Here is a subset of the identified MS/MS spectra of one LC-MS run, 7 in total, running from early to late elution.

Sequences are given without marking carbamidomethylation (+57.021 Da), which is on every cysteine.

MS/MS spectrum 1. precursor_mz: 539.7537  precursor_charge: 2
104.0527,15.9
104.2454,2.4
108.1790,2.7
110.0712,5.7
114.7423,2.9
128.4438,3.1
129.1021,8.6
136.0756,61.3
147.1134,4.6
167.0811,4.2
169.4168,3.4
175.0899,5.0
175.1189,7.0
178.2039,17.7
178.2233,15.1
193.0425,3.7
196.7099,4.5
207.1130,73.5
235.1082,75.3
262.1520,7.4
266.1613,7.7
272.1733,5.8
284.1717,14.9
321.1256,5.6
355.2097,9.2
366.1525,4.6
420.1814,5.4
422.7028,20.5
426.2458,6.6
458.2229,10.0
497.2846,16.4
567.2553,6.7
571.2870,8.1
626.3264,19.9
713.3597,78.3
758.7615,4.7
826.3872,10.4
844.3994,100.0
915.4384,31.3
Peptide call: YAMSEAAAHK - 0.99
Explained peaks: [(104.0527, "immonium M"), (110.0712, "immonium H"), (129.1021, "y1-H2O"), (136.0756, "immonium Y"), (147.1134, "y1"), (207.1130, "a2"), (235.1082, "b2"), (266.1613, "y2-H2O"), (284.1717, "y2"), (355.2097, "y3"), (366.1525, "b3"), (422.7028, "y8^2"), (426.2458, "y4"), (458.2229, "y9^2"), (497.2846, "y5"), (626.3264, "y6"), (713.3597, "y7"), (826.3872, "y8-H2O"), (844.3994, "y8"), (915.4384, "y9")]

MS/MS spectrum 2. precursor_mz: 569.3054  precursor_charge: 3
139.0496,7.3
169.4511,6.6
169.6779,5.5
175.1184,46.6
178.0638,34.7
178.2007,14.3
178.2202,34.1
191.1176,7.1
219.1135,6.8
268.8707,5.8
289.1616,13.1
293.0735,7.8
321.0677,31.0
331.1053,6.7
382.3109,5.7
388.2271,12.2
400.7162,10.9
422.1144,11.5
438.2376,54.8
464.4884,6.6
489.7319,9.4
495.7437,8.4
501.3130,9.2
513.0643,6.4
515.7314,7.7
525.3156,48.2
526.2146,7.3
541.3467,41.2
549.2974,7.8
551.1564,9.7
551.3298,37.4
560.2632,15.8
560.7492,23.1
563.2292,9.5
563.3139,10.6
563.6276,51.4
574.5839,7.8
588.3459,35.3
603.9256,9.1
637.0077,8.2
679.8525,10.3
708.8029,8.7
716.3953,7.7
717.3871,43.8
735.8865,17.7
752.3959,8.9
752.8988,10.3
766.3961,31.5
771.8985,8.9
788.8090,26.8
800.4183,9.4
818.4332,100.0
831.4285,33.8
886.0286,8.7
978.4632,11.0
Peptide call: FALVREDGGGHRVHR - 0.90
Explained peaks: [(175.1184, "y1"), (191.1176, "a2"), (219.1135, "b2"), (438.2376, "y8^2"), (495.7437, "y9^2"), (560.2632, "y10^2"), (563.6276, "parent-NH3^3"), (716.3953, "b6"), (735.8865, "y13-NH3^2"), (766.3961, "b14^2"), (818.4332, "y7"), (831.4285, "b7")]
Probably co-isolated: CCTESLVNR (2+), giving y2 289.1616, b2 321.0677, y3 388.2271, b3 422.1144, y4 501.3130, b4 551.1564, y6 717.3871, y8 978.4632

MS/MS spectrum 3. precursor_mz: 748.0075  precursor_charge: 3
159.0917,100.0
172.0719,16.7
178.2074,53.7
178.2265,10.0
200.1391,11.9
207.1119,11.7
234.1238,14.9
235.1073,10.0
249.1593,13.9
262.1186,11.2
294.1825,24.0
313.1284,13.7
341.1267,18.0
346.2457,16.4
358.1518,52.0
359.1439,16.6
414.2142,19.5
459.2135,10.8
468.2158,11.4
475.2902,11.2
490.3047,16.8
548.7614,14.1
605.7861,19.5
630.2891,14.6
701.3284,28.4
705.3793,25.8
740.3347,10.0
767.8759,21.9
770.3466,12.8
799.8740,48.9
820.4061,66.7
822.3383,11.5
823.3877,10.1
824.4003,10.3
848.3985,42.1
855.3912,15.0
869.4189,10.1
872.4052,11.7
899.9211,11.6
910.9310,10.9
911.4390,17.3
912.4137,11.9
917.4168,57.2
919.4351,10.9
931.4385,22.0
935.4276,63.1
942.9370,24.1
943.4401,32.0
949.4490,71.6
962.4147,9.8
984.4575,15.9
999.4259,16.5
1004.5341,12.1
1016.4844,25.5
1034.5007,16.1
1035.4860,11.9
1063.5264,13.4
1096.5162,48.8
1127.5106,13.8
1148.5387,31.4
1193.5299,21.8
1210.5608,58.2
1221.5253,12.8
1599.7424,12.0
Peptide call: NGWSAQPTCIKSCDM(ox)PVFK - 0.90
Explained peaks: [(159.0917, "immonium W"), (172.0719, "b2"), (294.1825, "y2"), (341.1267, "b3-NH3"), (358.1518, "b3"), (490.3047, "y4"), (767.8759, "y13-CH4SO^2"), (799.8740, "y13^2"), (855.3912, "y14-NH3^2"), (942.9370, "y16^2"), (943.4401, "y16^2 M+1"), (999.4259, "y8"), (1063.5264, "y9-CH4SO")]
Probably co-isolated: LYHSEAFSVNFEDTEEAKK (3+), giving y3 346.2457, b3 414.2142, y4 475.2902, b5 630.2891, b6 701.3284, y6 705.3793, y7 820.4061, b7 848.3985, b8 935.4276, y8 949.4490, b9 1034.5007, y9 1096.5162, b10 1148.5387, y10 1210.5608

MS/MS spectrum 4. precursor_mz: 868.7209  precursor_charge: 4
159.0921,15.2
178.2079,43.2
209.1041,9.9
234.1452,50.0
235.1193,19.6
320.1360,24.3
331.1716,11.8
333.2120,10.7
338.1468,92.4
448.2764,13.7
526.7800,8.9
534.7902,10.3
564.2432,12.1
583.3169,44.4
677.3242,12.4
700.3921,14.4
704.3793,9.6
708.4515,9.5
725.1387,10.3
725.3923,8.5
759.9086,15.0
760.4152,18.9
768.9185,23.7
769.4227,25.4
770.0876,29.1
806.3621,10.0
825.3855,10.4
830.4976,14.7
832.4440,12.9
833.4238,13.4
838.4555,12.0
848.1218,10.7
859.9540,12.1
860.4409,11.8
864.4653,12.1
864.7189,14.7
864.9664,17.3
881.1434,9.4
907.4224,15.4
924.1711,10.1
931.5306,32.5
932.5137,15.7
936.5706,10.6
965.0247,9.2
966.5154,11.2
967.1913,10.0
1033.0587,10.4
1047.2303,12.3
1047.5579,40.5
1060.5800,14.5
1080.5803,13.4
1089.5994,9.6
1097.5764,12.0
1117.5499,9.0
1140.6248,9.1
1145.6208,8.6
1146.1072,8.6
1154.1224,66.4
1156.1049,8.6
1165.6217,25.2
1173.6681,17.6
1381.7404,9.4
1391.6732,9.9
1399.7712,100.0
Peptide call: SSRPSFYKVILGAHREVHLEPHVQEIEVSK - 0.99
Explained peaks: [(234.1452, "y2"), (331.1716, "b3"), (333.2120, "y3"), (526.7800, "b9^2"), (534.7902, "y9^2"), (583.3169, "b10^2"), (704.3793, "y6"), (825.3855, "b7"), (832.4440, "y7"), (864.4653, "parent-NH3^4"), (864.7189, "parent-NH3^4 M+1"), (864.9664, "parent-NH3^4 M+2"), (965.0247, "y16^2"), (966.5154, "b25^3"), (1033.0587, "b18^2"), (1047.2303, "b27^3"), (1047.5579, "b27^3 M+1"), (1080.5803, "b19-H2O^2"), (1089.5994, "b19^2"), (1097.5764, "y19^2"), (1145.6208, "b20-NH3^2"), (1154.1224, "b20^2"), (1165.6217, "b10")]

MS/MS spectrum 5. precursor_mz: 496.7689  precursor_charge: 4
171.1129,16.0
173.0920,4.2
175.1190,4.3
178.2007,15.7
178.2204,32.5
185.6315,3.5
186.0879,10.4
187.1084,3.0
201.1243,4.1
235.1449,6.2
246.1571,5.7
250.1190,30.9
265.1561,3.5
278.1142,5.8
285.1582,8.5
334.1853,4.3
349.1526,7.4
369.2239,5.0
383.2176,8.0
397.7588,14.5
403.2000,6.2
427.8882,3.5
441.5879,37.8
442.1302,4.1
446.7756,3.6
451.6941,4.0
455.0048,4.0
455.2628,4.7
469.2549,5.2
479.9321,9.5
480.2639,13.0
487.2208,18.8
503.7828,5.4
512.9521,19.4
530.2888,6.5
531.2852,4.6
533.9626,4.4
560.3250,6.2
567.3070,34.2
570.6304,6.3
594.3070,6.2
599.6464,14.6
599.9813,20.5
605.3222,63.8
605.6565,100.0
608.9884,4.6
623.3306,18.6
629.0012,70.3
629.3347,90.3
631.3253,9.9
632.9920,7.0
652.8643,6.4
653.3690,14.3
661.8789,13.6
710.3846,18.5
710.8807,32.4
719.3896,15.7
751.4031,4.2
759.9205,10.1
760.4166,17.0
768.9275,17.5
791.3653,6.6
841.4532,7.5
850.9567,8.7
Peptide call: VANYVDWINDRIRPPR - 0.99
Explained peaks: [(171.1129, "b2"), (175.1190, "y1"), (186.0879, "internal AN"), (250.1190, "internal NY-CO"), (278.1142, "internal NY"), (285.1582, "b3"), (349.1526, "internal ANY"), (369.2239, "y3"), (397.7588, "y6^2"), (441.5879, "y10^3"), (479.9321, "y11^3"), (480.2639, "y11^3 M+1"), (503.7828, "y8-NH3^2"), (512.9521, "y12^3"), (560.3250, "y9-NH3^2"), (567.3070, "y13^3"), (605.3222, "y14^3"), (605.6565, "y14^3 M+1"), (629.0012, "y15^3"), (629.3347, "y15^3 M+1"), (652.8643, "y10-H2O^2"), (653.3690, "y10-NH3^2"), (661.8789, "y10^2"), (710.3846, "y11-H2O^2"), (710.8807, "y11-NH3^2"), (719.3896, "y11^2"), (759.9205, "y12-H2O^2"), (760.4166, "y12-NH3^2"), (768.9275, "y12^2"), (841.4532, "y13-H2O^2")]

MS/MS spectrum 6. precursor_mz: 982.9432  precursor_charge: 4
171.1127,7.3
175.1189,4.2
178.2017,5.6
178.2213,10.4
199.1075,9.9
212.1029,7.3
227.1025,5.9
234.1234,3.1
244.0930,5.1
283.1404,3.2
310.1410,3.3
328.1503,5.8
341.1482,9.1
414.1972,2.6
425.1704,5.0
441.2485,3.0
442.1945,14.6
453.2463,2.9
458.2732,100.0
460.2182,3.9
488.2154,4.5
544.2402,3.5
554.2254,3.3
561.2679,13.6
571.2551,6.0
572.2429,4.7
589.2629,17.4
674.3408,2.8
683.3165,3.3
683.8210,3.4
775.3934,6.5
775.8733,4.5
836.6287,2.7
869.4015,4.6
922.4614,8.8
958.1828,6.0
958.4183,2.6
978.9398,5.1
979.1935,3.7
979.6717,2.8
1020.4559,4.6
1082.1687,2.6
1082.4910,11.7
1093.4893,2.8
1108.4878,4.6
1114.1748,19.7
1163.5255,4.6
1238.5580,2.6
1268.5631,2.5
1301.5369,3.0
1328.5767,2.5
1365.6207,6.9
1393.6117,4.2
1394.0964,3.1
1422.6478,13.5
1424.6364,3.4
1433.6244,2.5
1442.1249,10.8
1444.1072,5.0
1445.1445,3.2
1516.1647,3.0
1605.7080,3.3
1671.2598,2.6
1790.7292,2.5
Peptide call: TPENFPNAGLTMNYCRNPDADKGPWCFTTDPSVR - 0.90
Explained peaks: [(171.1127, "a2"), (175.1189, "y1"), (199.1075, "b2"), (212.1029, "internal PN"), (227.1025, "internal PE"), (244.0930, "internal EN"), (283.1404, "internal PNA"), (310.1410, "b3-H2O"), (328.1503, "b3"), (414.1972, "a4"), (425.1704, "b4-NH3"), (441.2485, "y4-NH3"), (442.1945, "b4"), (453.2463, "internal PNAGL"), (458.2732, "y4"), (460.2182, "internal LTMN"), (488.2154, "internal PENF"), (561.2679, "a5"), (571.2551, "b5-H2O"), (572.2429, "b5-NH3"), (589.2629, "b5"), (674.3408, "y6"), (683.3165, "y11^2"), (683.8210, "y11^2 M+1"), (775.3934, "y7"), (775.8733, "y13^2"), (922.4614, "y8"), (1082.4910, "y9"), (1114.1748, "y29^3"), (1268.5631, "y10"), (1328.5767, "y22^2"), (1365.6207, "y11"), (1394.0964, "y23^2"), (1422.6478, "y12")]

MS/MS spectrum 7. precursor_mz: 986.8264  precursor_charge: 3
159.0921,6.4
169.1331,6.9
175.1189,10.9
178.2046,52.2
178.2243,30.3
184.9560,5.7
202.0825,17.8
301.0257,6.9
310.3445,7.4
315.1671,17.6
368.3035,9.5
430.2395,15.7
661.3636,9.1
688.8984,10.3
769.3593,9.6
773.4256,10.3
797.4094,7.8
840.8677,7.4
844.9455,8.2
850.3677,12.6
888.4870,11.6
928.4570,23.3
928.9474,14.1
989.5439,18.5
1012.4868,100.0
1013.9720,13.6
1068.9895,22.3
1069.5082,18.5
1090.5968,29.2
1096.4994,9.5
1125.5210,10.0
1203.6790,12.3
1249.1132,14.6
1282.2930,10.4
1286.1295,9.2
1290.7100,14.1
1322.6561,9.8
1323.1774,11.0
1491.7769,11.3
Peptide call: NSLFDYQKNNKDSNSLTTNIMEILR - 0.90
Explained peaks: [(175.1189, "y1"), (202.0825, "b2"), (315.1671, "b3"), (661.3636, "y5"), (769.3593, "b13-NH3^2"), (850.3677, "b7-H2O"), (888.4870, "y7"), (989.5439, "y8"), (1090.5968, "y9"), (1203.6790, "y10"), (1249.1132, "y21^2"), (1290.7100, "y11"), (1322.6561, "y22^2"), (1491.7769, "y13")]

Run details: Source species: Macaca mulatta. Aged female rhesus monkeys received a cortical injury to the hand area of primary motor cortex and were given intravenous vehicle (PBS) or mesenchymal stromal cell-derived extracellular vesicles; brain tissue, CSF and plasma proteomes were profiled over time. These runs are depleted plasma collected 14 days after injury, before the second infusion, from six monkeys. The protein sample was treated with trypsin for digestion. The peptide ions were fragmented by HCD; the mass spectrometer was Orbitrap Fusion Lumos.